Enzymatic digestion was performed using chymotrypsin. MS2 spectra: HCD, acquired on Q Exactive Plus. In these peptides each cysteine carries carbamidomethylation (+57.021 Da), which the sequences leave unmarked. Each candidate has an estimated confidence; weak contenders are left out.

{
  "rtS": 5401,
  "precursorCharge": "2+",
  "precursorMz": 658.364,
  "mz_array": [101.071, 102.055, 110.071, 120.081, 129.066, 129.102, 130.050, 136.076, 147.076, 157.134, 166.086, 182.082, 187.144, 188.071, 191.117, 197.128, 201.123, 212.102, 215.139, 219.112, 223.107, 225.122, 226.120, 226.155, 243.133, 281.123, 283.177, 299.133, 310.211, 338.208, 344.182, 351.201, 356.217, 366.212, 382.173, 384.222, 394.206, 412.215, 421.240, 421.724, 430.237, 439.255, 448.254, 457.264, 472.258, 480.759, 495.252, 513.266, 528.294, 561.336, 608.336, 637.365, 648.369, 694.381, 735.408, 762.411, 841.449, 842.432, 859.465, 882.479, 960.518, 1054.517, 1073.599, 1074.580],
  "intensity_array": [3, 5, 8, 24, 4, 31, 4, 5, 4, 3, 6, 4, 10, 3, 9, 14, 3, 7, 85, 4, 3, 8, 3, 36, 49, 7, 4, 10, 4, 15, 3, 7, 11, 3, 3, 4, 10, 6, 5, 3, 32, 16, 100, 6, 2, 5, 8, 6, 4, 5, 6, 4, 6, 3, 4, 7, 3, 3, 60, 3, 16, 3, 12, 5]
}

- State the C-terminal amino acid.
  Residue: phenylalanine (F).

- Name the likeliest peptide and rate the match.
  EILTPNSIPKGF, 99%

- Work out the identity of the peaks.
  166.086 [y1], 223.107 [y2], 351.201 [y3], 448.254 [y4], 561.336 [y5], 648.369 [y6], 762.411 [y7], 859.465 [y8], 430.237 [y8(2+)], 960.518 [y9], 480.759 [y9(2+)], 1073.599 [y10], 243.133 [b2], 356.217 [b3], 457.264 [b4], 841.449 [y8-H2O], 842.432 [y8-NH3], 421.724 [y8-NH3(2+)], 528.294 [y10-H2O(2+)], 225.122 [b2-H2O], 338.208 [b3-H2O], 439.255 [b4-H2O], 102.055 [a1], 215.139 [a2], 201.123 [int(SI)], 212.102 [int(PN)], 226.155 [int(PK)], 281.123 [int(PNS-H2O)], 283.177 [int(PKG)], 299.133 [int(PNS)], 412.215 [int(PNSI)], 637.365 [int(PNSIPK)], 120.081 [Imm-F]

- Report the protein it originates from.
  Myosin-9 (MYH9, P35579), residues 722 to 733.

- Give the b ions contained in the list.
  b2, b3 and b4.

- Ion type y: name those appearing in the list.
  y1, y2, y3, y4, y5, y6, y7, y8, y9 and y10.

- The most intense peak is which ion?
  m/z 448.254 = y4; the last 4 residues (PKGF), charge 1+.